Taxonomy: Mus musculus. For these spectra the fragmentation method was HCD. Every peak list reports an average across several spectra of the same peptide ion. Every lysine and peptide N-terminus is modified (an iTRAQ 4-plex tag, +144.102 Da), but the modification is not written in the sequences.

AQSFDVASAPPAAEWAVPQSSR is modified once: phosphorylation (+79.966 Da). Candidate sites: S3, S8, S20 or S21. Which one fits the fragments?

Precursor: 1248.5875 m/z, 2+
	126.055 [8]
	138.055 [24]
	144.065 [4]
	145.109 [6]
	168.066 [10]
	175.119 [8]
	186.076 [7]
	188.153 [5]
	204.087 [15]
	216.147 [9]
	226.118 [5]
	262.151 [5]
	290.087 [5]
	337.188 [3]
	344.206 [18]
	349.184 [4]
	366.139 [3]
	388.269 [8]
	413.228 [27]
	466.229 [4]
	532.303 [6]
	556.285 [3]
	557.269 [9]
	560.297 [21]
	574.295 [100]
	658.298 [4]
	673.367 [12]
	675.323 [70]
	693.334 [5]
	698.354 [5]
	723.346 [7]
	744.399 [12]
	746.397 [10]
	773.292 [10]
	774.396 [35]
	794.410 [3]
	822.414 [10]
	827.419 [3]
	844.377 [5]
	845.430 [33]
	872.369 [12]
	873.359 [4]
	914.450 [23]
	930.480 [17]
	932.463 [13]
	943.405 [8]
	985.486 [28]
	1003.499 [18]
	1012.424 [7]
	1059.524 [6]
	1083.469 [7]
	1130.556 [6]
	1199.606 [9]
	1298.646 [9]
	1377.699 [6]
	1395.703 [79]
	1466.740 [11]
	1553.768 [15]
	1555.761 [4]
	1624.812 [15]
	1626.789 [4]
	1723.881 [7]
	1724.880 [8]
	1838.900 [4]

Placement on S3 fits b6 at 872.369, y15 at 1553.768 and y16 at 1624.812; placement on S8 does not. Fits S3, not S20: y5 at 574.295, y8 at 930.480 and y13 at 1395.703. On the basis of y5 at 574.295, y8 at 930.480 and y13 at 1395.703, the site that fits is S3, not S21. The site of modification is S3; the peptide is AQS(+79.97)FDVASAPPAAEWAVPQSSR.

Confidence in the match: 99%
Peak assignments: 145.11 [intact tag] | 175.12 [y1] | 188.15 [a1] | 216.15 [b1] | 226.12 [int(PQ)] | 262.15 [y2] | 337.19 [int(APPA)] | 344.21 [b2] | 349.18 [y3] | 413.23 [b3-H3PO4] | 466.23 [int(PPAAE)] | 556.29 [y5-H2O] | 557.27 [y5-NH3] | 560.30 [b4-H3PO4] | 574.30 [y5] | 673.37 [y6] | 675.32 [b5-H3PO4] | 698.35 [y13 2+] | 744.40 [y7] | 773.29 [b5] | 774.40 [b6-H3PO4] | 844.38 [a6] | 845.43 [b7-H3PO4] | 872.37 [b6] | 873.36 [b6 M+1] | 930.48 [y8] | 932.46 [b8-H3PO4] | 943.41 [b7] | 1003.50 [b9-H3PO4] | 1012.42 [b8-H2O] | 1059.52 [y9] | 1083.47 [b9-H2O] | 1130.56 [y10] | 1199.61 [p-H3PO4 2+] | 1298.65 [y12] | 1377.70 [y13-H2O] | 1395.70 [y13] | 1466.74 [y14] | 1553.77 [y15] | 1624.81 [y16] | 1723.88 [y17] | 1724.88 [y17 M+1] | 1838.90 [y18]